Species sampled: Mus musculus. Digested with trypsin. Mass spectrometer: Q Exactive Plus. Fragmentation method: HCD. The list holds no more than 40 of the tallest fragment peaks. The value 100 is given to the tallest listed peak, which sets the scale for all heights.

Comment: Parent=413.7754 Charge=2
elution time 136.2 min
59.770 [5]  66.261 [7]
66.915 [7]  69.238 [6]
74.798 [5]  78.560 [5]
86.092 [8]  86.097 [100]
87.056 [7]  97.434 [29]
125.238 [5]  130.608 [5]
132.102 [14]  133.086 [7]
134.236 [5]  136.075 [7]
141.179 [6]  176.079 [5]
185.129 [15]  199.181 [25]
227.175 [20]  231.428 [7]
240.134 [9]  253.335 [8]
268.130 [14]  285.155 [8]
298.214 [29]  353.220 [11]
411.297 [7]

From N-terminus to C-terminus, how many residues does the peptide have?
Residues: 8.

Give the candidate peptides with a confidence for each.
1. LLALINGL (high, 95%)

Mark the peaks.
y1 (132.102); b2 (227.175); b3 (298.214); b4 (411.297); y3-H2O (285.155); a2 (199.181); int(LA) (185.129); imm. L/I (86.097); imm. N (87.056)

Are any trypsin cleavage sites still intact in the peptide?
None were missed.

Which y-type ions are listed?
y1.